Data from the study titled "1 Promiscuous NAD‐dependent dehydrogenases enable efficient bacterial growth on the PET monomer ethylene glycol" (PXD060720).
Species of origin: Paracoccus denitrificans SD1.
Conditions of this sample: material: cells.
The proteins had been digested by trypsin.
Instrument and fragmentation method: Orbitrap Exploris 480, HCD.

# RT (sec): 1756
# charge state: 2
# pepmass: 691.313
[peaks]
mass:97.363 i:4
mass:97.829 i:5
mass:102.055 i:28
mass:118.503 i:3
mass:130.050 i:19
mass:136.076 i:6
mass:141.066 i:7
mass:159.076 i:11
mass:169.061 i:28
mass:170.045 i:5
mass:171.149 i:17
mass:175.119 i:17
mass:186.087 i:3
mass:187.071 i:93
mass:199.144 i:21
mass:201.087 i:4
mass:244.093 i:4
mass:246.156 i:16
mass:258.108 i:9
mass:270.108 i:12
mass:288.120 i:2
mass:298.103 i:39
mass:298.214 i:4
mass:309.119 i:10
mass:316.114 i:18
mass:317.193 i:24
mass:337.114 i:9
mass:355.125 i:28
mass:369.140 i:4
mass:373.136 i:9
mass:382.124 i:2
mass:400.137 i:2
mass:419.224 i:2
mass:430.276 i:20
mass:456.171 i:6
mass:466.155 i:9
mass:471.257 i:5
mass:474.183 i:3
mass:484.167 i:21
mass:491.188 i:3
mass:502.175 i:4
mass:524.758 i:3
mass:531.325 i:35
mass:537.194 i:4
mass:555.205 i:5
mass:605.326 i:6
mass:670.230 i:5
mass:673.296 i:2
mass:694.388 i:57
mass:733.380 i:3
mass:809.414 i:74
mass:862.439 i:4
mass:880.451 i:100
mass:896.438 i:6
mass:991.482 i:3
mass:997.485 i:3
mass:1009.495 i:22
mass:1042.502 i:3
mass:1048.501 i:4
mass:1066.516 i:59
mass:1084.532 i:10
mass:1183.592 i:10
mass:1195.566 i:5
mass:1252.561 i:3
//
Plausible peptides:
- EGEGEADYTLAAR (confident, 99%)
Elemental formula: C57H88N16O24
Share of listed intensity explained: 79%
Cleavages seen: 11 of 12
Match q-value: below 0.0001
Taxon: Paracoccus denitrificans
Observed mass: 1380.611 Da
Residues the ladder does not order: E1-G2
Peaks accounted for:
| m/z | ion |
|---|---|
| 880.451 | y8 |
| 187.071 | b2 |
| 809.414 | y7 |
| 1066.516 | y10 |
| 694.388 | y6 |
| 298.103 | b3-18 |
| 531.325 | y5 |
| 102.055 | a1 |
| 169.061 | b2-18 |
| 355.125 | b4-18 |
| 317.193 | y3 |
| 1009.495 | y9 |
| 484.167 | b5-18 |
| 430.276 | y4 |
| 316.114 | b3 |
| 175.119 | y1 |
| 246.156 | y2 |
| 159.076 | a2 |
| 373.136 | b4 |
| 258.108 | int. GEA |
| 136.076 | imm Y |
| 1195.566 | y11 |
| 670.230 | b7-18 |
| 555.205 | b6-18 |
| 244.093 | int. GEG |
| 1048.501 | y10-18 |
| 201.087 | int. EA |
| 502.175 | b5 |
| 862.439 | y8-18 |
| 991.482 | y9-18 |
| 474.183 | a5 |
| 524.758 | y10-18^2 |
| 288.120 | a3 |
Likely co-fragmented peptide: VVVSTYQSVSGAGK, charge 2, m/z 691.37; its peaks: b2 199.144, b3 298.214, y5 419.224, y7 605.326, y8 733.380, y11 1084.532, y12 1183.592